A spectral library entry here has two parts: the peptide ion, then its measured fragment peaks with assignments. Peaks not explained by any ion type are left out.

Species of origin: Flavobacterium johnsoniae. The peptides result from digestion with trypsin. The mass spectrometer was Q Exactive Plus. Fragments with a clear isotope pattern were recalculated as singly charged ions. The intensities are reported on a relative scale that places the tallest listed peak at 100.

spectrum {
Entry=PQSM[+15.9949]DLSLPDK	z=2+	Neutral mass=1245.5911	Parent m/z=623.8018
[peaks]
{129.102, 31} <y1-H2O>;
{130.086, 16} <y1-NH3>;
{147.112, 28} <y1>;
{185.092, 7} <internal PD-CO>;
{198.123, 10} <a2>;
{213.087, 6} <internal PD>;
{226.118, 44} <b2>;
{313.148, 9} <b3>;
{359.192, 100} <y3>;
{511.213, 8} <b5-CH4SO>;
{559.306, 16} <y5>;
{575.209, 11} <b5>;
{957.481, 20} <y9-CH4SO>;
{1021.479, 15} <y9>
}
Confidence: firm, 99%

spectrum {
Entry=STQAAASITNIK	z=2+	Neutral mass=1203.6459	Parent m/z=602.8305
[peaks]
{84.045, 17} <imm. Q-NH3>;
{84.081, 10} <imm. K-NH3>;
{86.097, 29} <imm. L/I>;
{101.071, 100} <imm. Q>;
{143.081, 20} <internal AA>;
{171.076, 38} <b2-H2O>;
{189.086, 11} <b2>;
{216.099, 12} <internal TN>;
{299.135, 30} <b3-H2O>;
{317.146, 14} <b3>;
{374.240, 15} <y3>;
{388.182, 27} <b4>;
{475.284, 33} <y4>;
{499.786, 25} <y10-H2O++>;
{675.403, 32} <y6>;
{746.434, 55} <y7>;
{817.475, 62} <y8>;
{888.510, 74} <y9>
}
Confidence: firm, 99%

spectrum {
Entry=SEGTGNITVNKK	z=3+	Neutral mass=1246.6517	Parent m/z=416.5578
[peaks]
{129.102, 39} <y1-H2O>;
{147.113, 27} <y1>;
{189.087, 100} <a2>;
{217.082, 37} <b2>;
{275.209, 10} <y2>;
{330.142, 12} <internal GTGN>;
{389.251, 28} <y3>;
{437.262, 17} <y8++>;
{488.319, 9} <y4>;
{516.297, 15} <y10++>;
{589.367, 78} <y5>;
{873.520, 17} <y8>
}
Confidence: firm, 99%